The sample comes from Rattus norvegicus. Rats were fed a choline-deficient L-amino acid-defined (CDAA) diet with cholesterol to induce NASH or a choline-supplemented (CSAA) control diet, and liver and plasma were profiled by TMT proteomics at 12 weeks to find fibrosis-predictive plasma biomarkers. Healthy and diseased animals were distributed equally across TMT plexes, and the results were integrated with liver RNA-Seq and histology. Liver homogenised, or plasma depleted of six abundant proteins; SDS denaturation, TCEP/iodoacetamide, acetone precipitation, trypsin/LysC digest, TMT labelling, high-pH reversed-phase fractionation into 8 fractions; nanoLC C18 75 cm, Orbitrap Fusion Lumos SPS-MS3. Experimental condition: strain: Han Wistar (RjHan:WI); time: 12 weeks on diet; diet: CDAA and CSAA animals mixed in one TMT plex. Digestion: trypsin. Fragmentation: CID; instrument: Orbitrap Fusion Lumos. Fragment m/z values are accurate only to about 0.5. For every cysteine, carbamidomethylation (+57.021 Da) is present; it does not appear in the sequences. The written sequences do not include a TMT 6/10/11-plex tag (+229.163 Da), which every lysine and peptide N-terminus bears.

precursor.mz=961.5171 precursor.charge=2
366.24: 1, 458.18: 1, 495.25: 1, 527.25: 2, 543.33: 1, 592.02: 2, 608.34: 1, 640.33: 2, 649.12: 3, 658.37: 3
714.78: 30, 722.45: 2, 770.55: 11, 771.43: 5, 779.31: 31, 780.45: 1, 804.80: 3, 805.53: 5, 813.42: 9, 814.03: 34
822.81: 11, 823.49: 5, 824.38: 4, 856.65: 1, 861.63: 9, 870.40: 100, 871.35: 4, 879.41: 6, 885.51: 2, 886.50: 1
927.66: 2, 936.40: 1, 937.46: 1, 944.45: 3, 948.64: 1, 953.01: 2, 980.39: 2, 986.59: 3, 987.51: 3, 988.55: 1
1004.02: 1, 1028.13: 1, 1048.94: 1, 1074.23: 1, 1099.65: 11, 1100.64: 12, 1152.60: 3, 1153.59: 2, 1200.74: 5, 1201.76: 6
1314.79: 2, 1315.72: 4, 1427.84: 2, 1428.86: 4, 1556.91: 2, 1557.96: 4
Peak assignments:
* 366.24 = y3
* 608.34 = y5
* 722.45 = y6
* 823.49 = y7
* 1152.60 = y10
* 770.55 = b5
* 885.51 = b6
* 986.59 = b7
* 1099.65 = b8
* 1200.74 = b9
* 1314.79 = b10
* 1427.84 = b11
* 1556.91 = b12
* 805.53 = y7-H2O
* 771.43 = b5 M+1
* 1153.59 = y10 M+1
Proposed sequence: AIENIDTLTNLESLF (fairly high)
Bond coverage: 8 of 14; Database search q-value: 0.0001; Termini: one end was not made by the enzyme